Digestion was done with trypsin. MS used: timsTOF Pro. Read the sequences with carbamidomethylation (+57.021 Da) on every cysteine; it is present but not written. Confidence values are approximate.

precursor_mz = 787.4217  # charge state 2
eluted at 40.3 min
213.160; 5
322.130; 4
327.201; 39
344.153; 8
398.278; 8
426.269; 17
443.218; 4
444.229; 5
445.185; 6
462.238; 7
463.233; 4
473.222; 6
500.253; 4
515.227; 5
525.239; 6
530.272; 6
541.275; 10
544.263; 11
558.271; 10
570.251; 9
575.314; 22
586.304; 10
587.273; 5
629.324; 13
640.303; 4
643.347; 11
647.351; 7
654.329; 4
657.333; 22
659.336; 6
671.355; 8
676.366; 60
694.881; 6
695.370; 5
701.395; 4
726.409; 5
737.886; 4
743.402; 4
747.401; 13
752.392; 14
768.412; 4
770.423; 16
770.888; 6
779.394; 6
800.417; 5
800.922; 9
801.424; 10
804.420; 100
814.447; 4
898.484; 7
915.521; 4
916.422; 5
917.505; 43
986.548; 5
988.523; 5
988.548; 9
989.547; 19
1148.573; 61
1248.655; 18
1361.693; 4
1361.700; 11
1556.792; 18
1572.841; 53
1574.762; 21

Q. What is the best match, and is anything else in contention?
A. VLNVCALGATLSEAR
Est. probability: 99%

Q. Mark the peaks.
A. 213.16 (b2) | 327.20 (b3) | 398.28 (a4) | 426.27 (b4) | 444.23 (VCAL internal) | 445.19 (NVCA internal) | 462.24 (y4) | 575.31 (y5) | 586.30 (b5) | 640.30 (b6-17) | 657.33 (b6) | 659.34 (y6-17) | 676.37 (y6) | 737.89 (y14^2) | 747.40 (y7) | 770.42 (b7) | 804.42 (y8) | 898.48 (b9) | 917.51 (y9) | 988.55 (y10) | 1148.57 (y11) | 1361.69 (y13)

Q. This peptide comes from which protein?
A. Phosphoribosylamine--glycine ligase (purD, Q9ABD2), residues 384 to 398.

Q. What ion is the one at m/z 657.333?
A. m/z 657.333: b6, the first 6 residues (VLNVCA), charge 1+.

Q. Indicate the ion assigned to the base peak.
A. The ion at m/z 804.420 is y8, corresponding to the last 8 residues (GATLSEAR), charge 1+.